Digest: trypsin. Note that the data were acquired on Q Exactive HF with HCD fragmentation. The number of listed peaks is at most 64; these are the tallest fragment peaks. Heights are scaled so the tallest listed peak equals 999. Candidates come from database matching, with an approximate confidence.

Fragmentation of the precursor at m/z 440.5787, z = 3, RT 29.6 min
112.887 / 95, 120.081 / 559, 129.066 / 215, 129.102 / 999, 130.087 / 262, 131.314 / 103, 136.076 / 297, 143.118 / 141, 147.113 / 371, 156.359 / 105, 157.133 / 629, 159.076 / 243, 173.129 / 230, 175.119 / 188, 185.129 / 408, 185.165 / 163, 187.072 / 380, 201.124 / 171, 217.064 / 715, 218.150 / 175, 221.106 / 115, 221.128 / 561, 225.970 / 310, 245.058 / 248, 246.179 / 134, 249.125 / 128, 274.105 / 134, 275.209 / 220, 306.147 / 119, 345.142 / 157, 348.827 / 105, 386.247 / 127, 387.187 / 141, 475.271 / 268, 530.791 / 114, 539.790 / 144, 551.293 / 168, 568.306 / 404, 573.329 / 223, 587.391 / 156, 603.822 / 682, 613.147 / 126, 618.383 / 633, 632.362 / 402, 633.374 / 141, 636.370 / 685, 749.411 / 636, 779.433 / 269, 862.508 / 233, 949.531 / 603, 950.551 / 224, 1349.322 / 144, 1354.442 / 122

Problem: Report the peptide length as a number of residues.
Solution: Residue count: 12.

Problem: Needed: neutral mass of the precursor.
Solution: First m/z − 1.00728, then × 3: 1318.714 Da.

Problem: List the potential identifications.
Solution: IAGESLMETLKK
Estimated probability: 99%

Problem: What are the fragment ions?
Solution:
y1-H2O: 129.102
y1-NH3: 130.087
y1: 147.113
a2: 157.133
b2: 185.129
int. GES: 274.105
y2: 275.209
int. AGES: 345.142
int. GESL: 387.187
y8^2+: 475.271
y9-H2O^2+: 530.791
y9^2+: 539.790
y10^2+: 568.306
y11^2+: 603.822
y5: 618.383
y6: 749.411
y7: 862.508
y8: 949.531

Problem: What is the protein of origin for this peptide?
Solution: 15-hydroxyprostaglandin dehydrogenase [NAD(+)] (zgc:56585, A0A2U9B7U9), residues 40 to 51.